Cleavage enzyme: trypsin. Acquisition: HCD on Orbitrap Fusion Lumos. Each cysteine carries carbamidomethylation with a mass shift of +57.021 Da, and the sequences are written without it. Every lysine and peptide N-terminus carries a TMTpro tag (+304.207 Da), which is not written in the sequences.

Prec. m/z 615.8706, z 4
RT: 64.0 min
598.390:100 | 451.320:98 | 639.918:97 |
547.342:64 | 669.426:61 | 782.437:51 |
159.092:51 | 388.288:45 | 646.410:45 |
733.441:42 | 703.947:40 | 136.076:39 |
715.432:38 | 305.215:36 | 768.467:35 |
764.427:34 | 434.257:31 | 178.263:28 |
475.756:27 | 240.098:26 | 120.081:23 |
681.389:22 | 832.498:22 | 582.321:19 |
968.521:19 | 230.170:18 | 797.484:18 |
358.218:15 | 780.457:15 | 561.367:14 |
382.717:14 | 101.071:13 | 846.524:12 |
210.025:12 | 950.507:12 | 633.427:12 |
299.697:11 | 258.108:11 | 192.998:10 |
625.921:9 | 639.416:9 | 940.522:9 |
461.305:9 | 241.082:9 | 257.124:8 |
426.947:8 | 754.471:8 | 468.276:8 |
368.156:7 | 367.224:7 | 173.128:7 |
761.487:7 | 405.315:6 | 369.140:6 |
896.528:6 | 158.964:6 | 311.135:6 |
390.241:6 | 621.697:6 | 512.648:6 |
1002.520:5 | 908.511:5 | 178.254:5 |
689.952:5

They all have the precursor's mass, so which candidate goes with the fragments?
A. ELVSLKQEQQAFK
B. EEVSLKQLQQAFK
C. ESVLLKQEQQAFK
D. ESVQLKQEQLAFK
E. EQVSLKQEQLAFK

A fits best. For the b and y ions, the match counts are 15 for A, 9 for B, 13 for C, 6 for D and 6 for E.

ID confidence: 0.99
Ion assignments:
598.390: y_2
451.320: y_1
639.918: b_6²⁺
547.342: b_2
669.426: y_3
646.410: b_3
733.441: b_4
703.947: b_7²⁺
715.432: b_4-H2O
305.215: whole tag
768.467: b_8²⁺
434.257: b_1
240.098: int. QE-H2O
120.081: imm. F
832.498: b_9²⁺
797.484: y_4
780.457: y_4-NH3
561.367: int. KQ
101.071: imm. Q
846.524: b_5
633.427: int. SLK
299.697: y_2²⁺
258.108: int. QE
257.124: int. QQ
761.487: int. SLKQ
896.528: b_10²⁺
908.511: y_5-NH3